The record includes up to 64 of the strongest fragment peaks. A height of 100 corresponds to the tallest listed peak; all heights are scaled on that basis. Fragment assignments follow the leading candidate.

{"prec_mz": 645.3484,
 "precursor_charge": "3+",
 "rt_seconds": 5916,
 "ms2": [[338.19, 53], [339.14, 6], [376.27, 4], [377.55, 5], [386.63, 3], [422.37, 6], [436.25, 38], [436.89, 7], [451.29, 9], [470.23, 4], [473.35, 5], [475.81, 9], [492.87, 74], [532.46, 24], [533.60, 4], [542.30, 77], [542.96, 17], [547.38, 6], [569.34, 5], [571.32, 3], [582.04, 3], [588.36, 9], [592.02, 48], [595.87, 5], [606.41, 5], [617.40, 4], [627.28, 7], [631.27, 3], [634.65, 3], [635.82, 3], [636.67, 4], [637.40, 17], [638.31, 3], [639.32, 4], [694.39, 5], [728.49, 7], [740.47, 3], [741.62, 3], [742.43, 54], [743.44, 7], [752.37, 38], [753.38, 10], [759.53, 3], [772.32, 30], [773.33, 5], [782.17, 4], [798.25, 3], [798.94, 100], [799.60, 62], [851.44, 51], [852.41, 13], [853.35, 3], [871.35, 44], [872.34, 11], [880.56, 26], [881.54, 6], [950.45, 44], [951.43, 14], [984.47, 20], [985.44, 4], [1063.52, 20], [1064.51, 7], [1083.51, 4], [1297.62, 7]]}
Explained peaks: 338.19 (y2 +YR), 451.29 (y3 +L), 637.40 (y4 +W), 752.37 (y5 +D), 851.44 (y6 +V), 950.45 (y7 +V), 475.81 (y7++), 1063.52 (y8 +I), 532.46 (y8++), 582.04 (y9++ +V), 571.32 (b3 +(tmt)-EPD), 772.32 (b5 +SN), 871.35 (b6 +V), 436.25 (b6++), 984.47 (b7 +I), 492.87 (b7++), 1083.51 (b8 +V), 542.30 (b8++), 592.02 (b9++ +V), 1297.62 (b10 +D), 742.43 (b11++ +W), 798.94 (b12++ +L), 880.56 (b13++ +Y), 638.31 (y4 13C), 753.38 (y5 13C), 773.33 (b5 13C), 852.41 (y6 13C), 872.34 (b6 13C), 951.43 (y7 13C), 985.44 (b7 13C), 1064.51 (y8 13C)
Likeliest peptide: (tmt)-EPDSNVIVVDWLYR (0.99)
Modified residues: a TMT 6/10/11-plex tag on the N-terminus
Theoretical neutral mass: 1933.0148 Da
Error: +4.4 ppm
Matched intensity: 79%
Backbone bonds with an ion: 10 of 13
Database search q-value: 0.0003
Source protein: Lipoprotein lipase (Lpl, P11152)
Residues: 103-116
Neutral mass: 1933.023 Da
Stretches of unproven order: E1-D3, S4-N5

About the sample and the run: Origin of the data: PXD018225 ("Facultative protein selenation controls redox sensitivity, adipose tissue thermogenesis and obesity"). organism=Mus musculus. The digest was prepared with trypsin. Run on LTQ Orbitrap Velos, fragmented with CID. Expect fragment mass errors of up to 0.5 m/z.